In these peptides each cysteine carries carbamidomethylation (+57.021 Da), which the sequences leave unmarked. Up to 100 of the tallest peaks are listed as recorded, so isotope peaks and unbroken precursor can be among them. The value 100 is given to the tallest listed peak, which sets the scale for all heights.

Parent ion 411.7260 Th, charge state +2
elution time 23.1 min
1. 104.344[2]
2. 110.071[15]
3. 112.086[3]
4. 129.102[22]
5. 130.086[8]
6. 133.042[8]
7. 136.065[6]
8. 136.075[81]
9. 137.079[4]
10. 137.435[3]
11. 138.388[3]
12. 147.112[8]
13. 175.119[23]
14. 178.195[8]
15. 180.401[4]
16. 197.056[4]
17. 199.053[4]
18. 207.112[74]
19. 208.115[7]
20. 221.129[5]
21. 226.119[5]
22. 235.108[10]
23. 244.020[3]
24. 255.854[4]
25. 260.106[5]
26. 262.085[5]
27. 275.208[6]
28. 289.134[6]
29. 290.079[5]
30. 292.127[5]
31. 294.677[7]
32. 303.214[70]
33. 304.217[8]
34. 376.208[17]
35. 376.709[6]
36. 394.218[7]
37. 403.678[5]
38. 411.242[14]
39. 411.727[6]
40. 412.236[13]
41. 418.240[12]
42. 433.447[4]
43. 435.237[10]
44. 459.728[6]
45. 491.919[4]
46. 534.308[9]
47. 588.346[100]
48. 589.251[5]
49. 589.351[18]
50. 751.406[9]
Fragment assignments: y5 588.346, imm Y 136.075, a2 207.112, y2 303.214, y1 175.119, y5 iso1 589.351, y6(2+) 376.208, b2 235.108, y6 751.406, y2 iso1 304.217, y5(2+) 294.677, a2 iso1 208.115, p(2+) 411.727, y6(2+) iso1 376.709, imm Y iso1 137.079, imm R-NH3 112.086
Candidate sequences:
  AYTPSKR (prob. 65%)
  something else (prob. 35%)
Observed mass: 821.437 Da

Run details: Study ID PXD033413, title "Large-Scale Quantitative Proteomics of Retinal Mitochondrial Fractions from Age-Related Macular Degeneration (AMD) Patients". The sample material stems from Homo sapiens. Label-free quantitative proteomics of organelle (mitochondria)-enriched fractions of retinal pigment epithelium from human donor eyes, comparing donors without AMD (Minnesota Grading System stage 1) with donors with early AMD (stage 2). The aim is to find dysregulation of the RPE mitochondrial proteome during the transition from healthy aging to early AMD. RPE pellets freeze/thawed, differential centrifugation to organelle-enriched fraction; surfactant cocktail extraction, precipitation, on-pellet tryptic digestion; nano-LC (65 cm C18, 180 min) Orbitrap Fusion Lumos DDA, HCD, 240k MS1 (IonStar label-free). Conditions of this sample: material: retinal pigment epithelium, organelle-enriched fraction; clinical group: early AMD (Minnesota Grading System stage 2). Digestion of the proteins employed trypsin. Acquired on Orbitrap Fusion Lumos.